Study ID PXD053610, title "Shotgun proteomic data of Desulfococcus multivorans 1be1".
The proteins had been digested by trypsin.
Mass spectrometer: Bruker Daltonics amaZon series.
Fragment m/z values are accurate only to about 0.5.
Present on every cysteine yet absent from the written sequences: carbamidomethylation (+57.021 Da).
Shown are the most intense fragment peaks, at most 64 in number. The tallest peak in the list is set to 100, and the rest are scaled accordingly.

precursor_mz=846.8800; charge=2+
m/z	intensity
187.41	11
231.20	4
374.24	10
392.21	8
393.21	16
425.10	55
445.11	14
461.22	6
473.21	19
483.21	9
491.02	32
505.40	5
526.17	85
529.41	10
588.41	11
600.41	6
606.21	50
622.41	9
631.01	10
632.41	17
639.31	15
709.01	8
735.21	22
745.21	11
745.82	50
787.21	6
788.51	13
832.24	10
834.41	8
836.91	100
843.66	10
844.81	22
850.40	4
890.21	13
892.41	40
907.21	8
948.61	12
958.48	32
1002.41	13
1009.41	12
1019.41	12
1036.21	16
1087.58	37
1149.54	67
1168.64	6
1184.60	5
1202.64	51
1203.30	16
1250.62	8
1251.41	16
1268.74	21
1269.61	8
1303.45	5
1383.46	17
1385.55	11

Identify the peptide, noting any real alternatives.
EFDVDEDGFITDYK (confidence 0.99)

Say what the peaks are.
[(374.24, "b3-H2O"), (392.21, "b3"), (425.10, "y3"), (473.21, "b4-H2O"), (491.02, "b4"), (526.17, "y4"), (606.21, "b5"), (622.41, "y5-NH3"), (639.31, "y5"), (709.01, "y12++"), (735.21, "b6"), (832.24, "b7-H2O"), (850.40, "b7"), (907.21, "b8"), (958.48, "y8"), (1087.58, "y9"), (1149.54, "b10-H2O"), (1184.60, "y10-H2O"), (1202.64, "y10"), (1250.62, "b11-H2O"), (1268.74, "b11"), (1269.61, "b11 M+1"), (1383.46, "b12")]